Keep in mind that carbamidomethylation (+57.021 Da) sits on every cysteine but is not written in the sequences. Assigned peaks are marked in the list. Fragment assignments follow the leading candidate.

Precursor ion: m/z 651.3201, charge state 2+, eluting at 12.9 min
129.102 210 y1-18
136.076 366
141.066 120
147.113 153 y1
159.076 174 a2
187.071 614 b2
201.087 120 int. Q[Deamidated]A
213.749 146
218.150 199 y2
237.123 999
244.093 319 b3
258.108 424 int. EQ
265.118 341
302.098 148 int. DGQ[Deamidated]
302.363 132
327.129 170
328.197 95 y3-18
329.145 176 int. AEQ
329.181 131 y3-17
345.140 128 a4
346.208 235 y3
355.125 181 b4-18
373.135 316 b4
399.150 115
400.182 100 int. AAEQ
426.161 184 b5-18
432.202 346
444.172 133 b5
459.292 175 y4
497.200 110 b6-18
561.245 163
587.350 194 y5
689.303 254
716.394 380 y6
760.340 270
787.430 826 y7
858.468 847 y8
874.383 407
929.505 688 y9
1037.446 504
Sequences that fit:
* ADGQ[Deamidated]AAAEQIQAK (0.99)
Mods: deamidation on Q4
Theoretical neutral mass: 1300.6259 Da
Error: -0.2 ppm
Measured neutral mass: 1300.626 Da

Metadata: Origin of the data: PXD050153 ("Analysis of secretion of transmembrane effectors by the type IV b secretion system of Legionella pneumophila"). The sample was obtained from Legionella pneumophila. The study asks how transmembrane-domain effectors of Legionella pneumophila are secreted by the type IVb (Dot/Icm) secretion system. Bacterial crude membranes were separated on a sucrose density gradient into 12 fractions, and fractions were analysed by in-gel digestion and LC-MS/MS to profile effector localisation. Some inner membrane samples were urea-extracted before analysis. Digest: trypsin. Instrument = Q Exactive; fragmentation = HCD.